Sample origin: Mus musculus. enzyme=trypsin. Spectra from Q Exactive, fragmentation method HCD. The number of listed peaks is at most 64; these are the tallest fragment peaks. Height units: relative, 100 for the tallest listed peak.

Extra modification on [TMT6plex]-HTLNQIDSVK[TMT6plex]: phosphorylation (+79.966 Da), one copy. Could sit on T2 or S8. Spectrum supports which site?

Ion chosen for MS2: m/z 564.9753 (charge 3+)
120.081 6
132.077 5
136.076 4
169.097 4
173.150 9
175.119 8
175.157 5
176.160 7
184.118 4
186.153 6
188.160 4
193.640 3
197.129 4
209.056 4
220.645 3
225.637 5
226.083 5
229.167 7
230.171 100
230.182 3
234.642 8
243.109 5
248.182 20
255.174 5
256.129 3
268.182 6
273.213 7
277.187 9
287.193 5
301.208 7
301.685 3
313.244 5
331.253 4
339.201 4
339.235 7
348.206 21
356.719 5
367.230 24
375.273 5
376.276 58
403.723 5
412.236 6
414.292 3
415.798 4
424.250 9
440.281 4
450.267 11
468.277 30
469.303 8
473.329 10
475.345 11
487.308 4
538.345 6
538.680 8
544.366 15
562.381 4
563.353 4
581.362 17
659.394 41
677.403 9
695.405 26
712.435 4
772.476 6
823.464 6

With the modification on S8 there is a fit to b4++ at 348.206, b2 at 468.277 and b4 at 695.405; with it on T2 there is not. The site is S8, that is, [TMT6plex]-HTLNQIDS[Phospho]VK[TMT6plex].

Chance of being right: 0.99
Annotated peaks: 376.276: y1, 475.345: y2, 367.230: b1, 184.118: b1++, 468.277: b2, 234.642: b2++, 581.362: b3, 695.405: b4, 348.206: b4++, 823.464: b5, 412.236: b5++, 544.366: y3-H3PO4, 659.394: y4-H3PO4, 772.476: y5-H3PO4, 450.267: b2-H2O, 225.637: b2-H2O++, 563.353: b3-H2O, 339.201: b4-H2O++, 403.723: b5-NH3++, 339.235: a1, 440.281: a2, 243.109: NQ internal, 230.171: intact tag